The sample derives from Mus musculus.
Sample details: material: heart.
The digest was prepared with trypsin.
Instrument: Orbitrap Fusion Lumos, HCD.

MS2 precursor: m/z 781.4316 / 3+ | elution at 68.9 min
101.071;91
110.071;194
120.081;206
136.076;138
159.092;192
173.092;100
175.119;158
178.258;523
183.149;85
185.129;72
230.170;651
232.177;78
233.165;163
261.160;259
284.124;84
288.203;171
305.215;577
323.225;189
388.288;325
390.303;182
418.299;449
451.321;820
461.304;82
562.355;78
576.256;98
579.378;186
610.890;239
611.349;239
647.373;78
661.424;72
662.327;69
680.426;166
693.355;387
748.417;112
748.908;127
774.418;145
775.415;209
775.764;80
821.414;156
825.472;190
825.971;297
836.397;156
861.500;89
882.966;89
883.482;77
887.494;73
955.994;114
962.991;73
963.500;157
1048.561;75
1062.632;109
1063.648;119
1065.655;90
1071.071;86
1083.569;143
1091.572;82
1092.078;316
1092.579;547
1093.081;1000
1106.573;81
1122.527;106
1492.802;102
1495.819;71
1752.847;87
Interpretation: [+304.2071]-IC[+57.0215]DQWDRLGTLTQK[+304.2071]
Estimated probability: 99%
Error: +0.9 ppm; Explained intensity: 35%; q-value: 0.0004; Protein match: Alpha-actinin-2 (Actn2, Q9JI91); Residues: 486-499; Precursor neutral mass: 2341.273 Da; Stretches of unproven order: C2-D3, W5-D6, R7-L11
Peak annotations: [(101.071, "Q immonium"), (159.092, "W immonium"), (305.215, "intact tag"), (390.303, "a1"), (418.299, "b1"), (451.321, "y1"), (562.355, "y2-NH3"), (579.378, "y2"), (610.890, "y8++"), (680.426, "y3"), (693.355, "b3"), (775.764, "precursor-NH3+++"), (821.414, "b4"), (825.472, "y11++"), (825.971, "y11++ isotope"), (962.991, "y13++"), (963.500, "y13++ isotope"), (1122.527, "b6")]